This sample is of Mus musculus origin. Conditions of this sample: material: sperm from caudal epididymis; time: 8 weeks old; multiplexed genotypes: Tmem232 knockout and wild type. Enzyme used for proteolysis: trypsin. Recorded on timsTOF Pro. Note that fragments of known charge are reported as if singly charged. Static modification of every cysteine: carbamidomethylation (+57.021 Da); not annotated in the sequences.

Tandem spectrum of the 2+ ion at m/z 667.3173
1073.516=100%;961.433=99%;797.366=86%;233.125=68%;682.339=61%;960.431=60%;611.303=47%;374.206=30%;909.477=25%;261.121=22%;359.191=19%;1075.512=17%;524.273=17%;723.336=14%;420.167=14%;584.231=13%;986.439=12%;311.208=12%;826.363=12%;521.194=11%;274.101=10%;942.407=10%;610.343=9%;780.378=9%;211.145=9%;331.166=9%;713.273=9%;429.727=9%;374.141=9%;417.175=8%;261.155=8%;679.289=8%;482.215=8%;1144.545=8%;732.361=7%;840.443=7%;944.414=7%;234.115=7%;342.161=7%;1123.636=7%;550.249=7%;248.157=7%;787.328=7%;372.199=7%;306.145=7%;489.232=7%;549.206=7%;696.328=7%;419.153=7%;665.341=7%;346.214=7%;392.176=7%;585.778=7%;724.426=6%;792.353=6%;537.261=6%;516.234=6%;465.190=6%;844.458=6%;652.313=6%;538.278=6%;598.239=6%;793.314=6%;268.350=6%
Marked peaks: 1073.516 = y9, 797.366 = y7, 233.125 = a2, 682.339 = y6, 960.431 = y8, 611.303 = y5, 374.206 = b3, 261.121 = b2, 359.191 = y3-H2O, 524.273 = y4, 723.336 = b6, 274.101 = int(DAS), 942.407 = y8-H2O, 1144.545 = y10, 248.157 = y2, 306.145 = int(ASF), 346.214 = a3, 792.353 = b7-H2O, 537.261 = b4
Match: (+26)-YALYDASFETK, 85%; alternatively something unlisted, 15%
Mods: an acetaldehyde adduct on the N-terminus
Calculated monoisotopic mass: 1332.6238 Da
Intensity explained: 55%
Protein match: Destrin (Dstn, Q9R0P5)
Residues: 82-92
Measured neutral mass: 1332.620 Da
Residues the ladder does not order: F8-E9, T10-K11